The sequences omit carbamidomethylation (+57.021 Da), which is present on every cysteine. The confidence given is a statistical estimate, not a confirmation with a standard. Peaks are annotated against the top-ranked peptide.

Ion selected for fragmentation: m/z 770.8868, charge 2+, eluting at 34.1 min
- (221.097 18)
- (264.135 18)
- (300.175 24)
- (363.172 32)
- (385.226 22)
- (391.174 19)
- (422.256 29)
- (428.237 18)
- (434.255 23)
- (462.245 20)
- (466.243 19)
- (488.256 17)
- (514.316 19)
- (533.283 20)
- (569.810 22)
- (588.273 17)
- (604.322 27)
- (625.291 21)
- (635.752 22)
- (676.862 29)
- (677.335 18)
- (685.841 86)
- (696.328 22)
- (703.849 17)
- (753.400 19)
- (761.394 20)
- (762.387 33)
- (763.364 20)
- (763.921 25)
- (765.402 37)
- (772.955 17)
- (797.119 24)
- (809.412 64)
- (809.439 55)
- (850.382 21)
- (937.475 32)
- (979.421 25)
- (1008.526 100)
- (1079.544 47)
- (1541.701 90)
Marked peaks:
696.33: y5
809.41: y6
937.48: y7
1079.54: y9
685.84: y11++
462.25: b4
533.28: b5
762.39: precursor-NH3++
363.17: internal-AQY
Matches: {"VAQYAAQLEQYEK": "probable"}
PTMs: none | Molecular formula: C69H105N17O23 | Monoisotopic mass: 1539.7569 Da | Explained intensity: 29% | Bond coverage: 6 of 12 | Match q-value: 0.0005 | Residues whose order the peaks leave open: V1-A2, Q3-Y4, E9-K13

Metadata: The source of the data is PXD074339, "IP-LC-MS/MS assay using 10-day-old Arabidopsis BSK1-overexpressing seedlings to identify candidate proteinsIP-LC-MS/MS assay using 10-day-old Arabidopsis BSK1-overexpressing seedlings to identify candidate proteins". Derived from Arabidopsis thaliana. Recorded for this sample: material: seedlings; time: 10 days; extract: anti-GFP immunoprecipitation. The peptides result from digestion with trypsin. Which instrument and fragmentation? timsTOF Pro and CID.